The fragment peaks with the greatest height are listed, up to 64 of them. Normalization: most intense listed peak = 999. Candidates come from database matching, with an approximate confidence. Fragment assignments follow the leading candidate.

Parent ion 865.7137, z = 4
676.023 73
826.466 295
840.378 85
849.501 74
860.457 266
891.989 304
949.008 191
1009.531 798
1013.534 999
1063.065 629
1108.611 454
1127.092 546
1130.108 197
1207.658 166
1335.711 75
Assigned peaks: 849.501 y8; 1009.531 y9 +C(cam); 1207.658 y11 +VV; 826.466 b14²⁺; 891.989 b15²⁺ +M; 949.008 b16²⁺ +N; 1013.534 b17²⁺ +E; 676.023 b17³⁺; 1063.065 b18²⁺ +V; 1127.092 b19²⁺ +Q
Peptide call: LIDRPIRPLFPEGFMNEVQVVC(cam)TVVSTSKK
P(correct): 90%
PTMs: carbamidomethylation on C22 | Elemental formula: C155H255N41O44S2 | Calculated monoisotopic mass: 3458.8418 Da | Cleavages seen: 8 of 29 | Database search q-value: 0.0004 | Protein: Polyribonucleotide nucleotidyltransferase (pnp, Q88DW0) | Position in protein: 94-123 | Organism: Pseudomonas putida | Precursor neutral mass: 3458.826 Da | Residues whose order the peaks leave open: L1-F14, T23-K30

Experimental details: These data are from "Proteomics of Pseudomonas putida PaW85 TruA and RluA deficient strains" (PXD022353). Sample origin: Pseudomonas putida KT2440. The sample: strain: PaW85 (KT2440 isogenic); material: whole cells; genotype: truA deletion; medium: M9 glucose + casamino acids; time: mid-log phase. Digestion of the proteins employed trypsin. Data acquired on LTQ Orbitrap XL.